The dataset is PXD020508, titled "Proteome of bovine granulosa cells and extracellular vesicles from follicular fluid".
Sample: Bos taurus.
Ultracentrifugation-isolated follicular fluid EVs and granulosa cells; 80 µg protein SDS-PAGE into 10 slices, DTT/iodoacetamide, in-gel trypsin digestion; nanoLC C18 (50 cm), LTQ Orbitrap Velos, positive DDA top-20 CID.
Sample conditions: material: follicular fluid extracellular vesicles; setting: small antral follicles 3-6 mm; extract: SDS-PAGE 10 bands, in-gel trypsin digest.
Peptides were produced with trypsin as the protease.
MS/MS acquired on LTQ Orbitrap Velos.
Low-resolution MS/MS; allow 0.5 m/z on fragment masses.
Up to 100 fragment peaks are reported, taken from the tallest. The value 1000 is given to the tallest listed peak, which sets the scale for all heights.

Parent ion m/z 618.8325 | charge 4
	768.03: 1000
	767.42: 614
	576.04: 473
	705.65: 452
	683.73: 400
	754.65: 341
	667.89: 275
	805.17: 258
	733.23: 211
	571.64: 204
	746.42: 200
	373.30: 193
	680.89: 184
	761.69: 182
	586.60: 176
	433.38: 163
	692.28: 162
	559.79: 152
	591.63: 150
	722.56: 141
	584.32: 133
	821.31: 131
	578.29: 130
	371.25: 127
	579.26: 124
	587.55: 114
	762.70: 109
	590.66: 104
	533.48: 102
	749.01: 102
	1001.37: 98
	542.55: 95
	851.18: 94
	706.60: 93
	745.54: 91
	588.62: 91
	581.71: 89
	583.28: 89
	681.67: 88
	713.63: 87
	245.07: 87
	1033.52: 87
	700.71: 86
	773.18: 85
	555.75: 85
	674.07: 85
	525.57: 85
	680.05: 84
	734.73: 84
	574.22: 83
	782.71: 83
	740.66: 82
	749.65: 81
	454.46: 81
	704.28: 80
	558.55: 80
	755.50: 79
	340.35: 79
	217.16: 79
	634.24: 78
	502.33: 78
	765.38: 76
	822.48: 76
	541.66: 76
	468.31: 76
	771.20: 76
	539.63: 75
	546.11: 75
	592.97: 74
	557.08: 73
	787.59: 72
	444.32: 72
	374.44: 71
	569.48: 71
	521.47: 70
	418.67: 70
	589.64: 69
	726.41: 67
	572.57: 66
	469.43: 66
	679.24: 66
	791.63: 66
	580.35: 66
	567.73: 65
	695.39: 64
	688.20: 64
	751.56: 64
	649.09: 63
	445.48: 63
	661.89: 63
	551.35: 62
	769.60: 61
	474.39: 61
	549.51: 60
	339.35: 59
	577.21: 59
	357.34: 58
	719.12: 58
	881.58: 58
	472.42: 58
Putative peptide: TAWLDGKHVVFGKVLEGM(+15.99)DVVR (99%)
PTMs: oxidation on M18; Chemical formula: C112H178N30O31S; Theoretical neutral mass: 2471.2995 Da; Error: +0.6 ppm; Explained intensity: 23%; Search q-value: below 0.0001; Observed mass: 2471.301 Da; Order taken from the database: T1-A2, D5-K7, F11-K13, V14-L15, G17-D19, V20-R22
Labelled peaks: y20^3 (767.42), y19^3 (705.65), y12^2 (683.73), y18^3 (667.89), y13^2 (733.23), y3 (373.30), y6 (692.28), y7 (821.31), y18^2 (1001.37), y15^2 (851.18), y9 (1033.52), y14^2 (782.71), y7 M+1 (822.48)